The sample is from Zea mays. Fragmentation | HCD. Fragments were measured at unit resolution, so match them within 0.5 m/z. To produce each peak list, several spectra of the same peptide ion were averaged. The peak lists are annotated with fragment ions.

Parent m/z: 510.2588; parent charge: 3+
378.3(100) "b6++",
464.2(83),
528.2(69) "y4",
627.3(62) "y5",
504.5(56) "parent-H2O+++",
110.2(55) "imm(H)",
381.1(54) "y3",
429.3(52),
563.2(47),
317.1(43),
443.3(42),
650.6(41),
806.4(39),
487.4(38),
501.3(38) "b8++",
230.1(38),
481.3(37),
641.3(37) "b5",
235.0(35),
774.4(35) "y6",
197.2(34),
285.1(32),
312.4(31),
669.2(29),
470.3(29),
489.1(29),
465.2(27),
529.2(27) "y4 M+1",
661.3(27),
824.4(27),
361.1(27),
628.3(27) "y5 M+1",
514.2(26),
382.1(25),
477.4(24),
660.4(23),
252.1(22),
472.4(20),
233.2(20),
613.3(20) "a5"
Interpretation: KLDFHNFVFSM(+15.99)K
Certainty: near certain, 99%
Mods: oxidation on M11
Elemental formula: C72H105N17O18S
Matched intensity: 38%
Bonds covered: 5 of 11
Order taken from the database: K1-H5, S10-K12